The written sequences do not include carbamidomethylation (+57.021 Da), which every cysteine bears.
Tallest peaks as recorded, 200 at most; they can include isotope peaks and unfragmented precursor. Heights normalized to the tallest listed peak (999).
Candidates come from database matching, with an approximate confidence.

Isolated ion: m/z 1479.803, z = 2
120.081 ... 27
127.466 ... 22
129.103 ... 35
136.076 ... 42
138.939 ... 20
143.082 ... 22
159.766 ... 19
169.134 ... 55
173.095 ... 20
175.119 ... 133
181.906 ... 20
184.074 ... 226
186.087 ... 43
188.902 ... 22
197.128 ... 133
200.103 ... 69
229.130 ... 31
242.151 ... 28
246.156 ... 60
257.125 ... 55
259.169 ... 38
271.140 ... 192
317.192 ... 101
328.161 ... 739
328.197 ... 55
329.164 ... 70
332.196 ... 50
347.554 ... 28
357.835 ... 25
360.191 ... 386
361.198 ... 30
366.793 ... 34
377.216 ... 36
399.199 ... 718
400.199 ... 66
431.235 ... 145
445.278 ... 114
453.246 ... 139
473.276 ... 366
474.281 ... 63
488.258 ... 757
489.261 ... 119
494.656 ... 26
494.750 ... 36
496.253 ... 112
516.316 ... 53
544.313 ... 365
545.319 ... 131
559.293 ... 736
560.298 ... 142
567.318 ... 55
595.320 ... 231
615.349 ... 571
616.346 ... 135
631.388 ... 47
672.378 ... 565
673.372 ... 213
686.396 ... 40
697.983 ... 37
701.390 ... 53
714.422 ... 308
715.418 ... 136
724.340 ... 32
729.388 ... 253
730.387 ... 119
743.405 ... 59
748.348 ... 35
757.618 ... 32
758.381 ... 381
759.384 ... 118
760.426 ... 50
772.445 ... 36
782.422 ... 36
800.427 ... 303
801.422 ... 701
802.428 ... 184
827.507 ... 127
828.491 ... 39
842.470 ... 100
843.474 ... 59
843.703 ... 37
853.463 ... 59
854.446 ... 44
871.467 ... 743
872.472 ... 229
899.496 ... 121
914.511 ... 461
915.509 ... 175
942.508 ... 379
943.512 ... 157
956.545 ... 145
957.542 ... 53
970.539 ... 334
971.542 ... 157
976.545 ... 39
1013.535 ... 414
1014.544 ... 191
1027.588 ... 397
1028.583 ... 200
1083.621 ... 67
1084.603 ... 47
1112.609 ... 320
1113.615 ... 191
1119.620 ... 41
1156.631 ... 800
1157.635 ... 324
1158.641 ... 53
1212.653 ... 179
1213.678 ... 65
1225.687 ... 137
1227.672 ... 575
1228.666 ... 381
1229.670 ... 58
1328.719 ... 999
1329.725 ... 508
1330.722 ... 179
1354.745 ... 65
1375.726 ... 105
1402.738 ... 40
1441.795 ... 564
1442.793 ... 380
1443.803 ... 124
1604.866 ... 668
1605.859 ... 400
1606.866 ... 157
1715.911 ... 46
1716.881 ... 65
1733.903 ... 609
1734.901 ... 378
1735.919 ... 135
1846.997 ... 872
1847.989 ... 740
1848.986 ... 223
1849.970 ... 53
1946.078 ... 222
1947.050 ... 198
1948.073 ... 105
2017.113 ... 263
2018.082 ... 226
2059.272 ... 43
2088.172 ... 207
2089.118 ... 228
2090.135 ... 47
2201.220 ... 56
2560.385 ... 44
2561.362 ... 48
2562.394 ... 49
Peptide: [Carbamyl]-VGAGAPVYLAAVLEYLTAEILELAGNAAR
Confidence in the match: confident
Also possible: n/a
Explained intensity: 79%; Bonds covered: 28 of 28; Precursor neutral mass: 2957.591 Da; Residues whose order the peaks leave open: none
Explained peaks:
mz,ion
136.076,imm. Y
143.082,b(1)
169.134,internal PV-CO
175.119,y(1)
186.087,internal NA
197.128,internal PV
200.103,b(2)
229.130,y(2)-NH3
242.151,internal AAV
246.156,y(2)
257.125,internal NAA
271.140,b(3)
317.192,y(3)
328.161,b(4)
329.164,b(4) iso1
360.191,internal PVY
361.198,internal PVY iso1
399.199,b(5)
400.199,b(5) iso1
431.235,y(4)
473.276,internal PVYL
474.281,internal PVYL iso1
488.258,y(5)
489.261,y(5) iso1
496.253,b(6)
544.313,internal PVYLA
545.319,internal PVYLA iso1
559.293,y(6)
560.298,y(6) iso1
595.320,b(7)
615.349,internal PVYLAA
672.378,y(7)
730.387,a(8)
758.381,b(8)
759.384,b(8) iso1
801.422,y(8)
802.428,y(8) iso1
843.474,a(9)
853.463,b(9)-H2O
871.467,b(9)
872.472,b(9) iso1
914.511,y(9)
915.509,y(9) iso1
942.508,b(10)
943.512,b(10) iso1
1013.535,b(11)
1014.544,b(11) iso1
1027.588,y(10)
1028.583,y(10) iso1
1112.609,b(12)
1113.615,b(12) iso1
1156.631,y(11)
1157.635,y(11) iso1
1158.641,y(11) iso2
1225.687,b(13)
1227.672,y(12)
1228.666,y(12) iso1
1229.670,y(12) iso2
1328.719,y(13)
1329.725,y(13) iso1
1330.722,y(13) iso2
1354.745,b(14)
1441.795,y(14)
1442.793,y(14) iso1
1443.803,y(14) iso2
1604.866,y(15)
1605.859,y(15) iso1
1606.866,y(15) iso2
1715.911,y(16)-H2O
1716.881,y(16)-NH3
1733.903,y(16)
1734.901,y(16) iso1
1846.997,y(17)
1847.989,y(17) iso1
1848.986,y(17) iso2
1946.078,y(18)
2017.113,y(19)
2201.220,y(21)
2560.385,y(24)

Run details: Derived from Homo sapiens. Conditions of this sample: strain: HEK293; material: cells; dose: 25 µg peptide. The digesting enzyme was trypsin. Peptide fragmentation: HCD.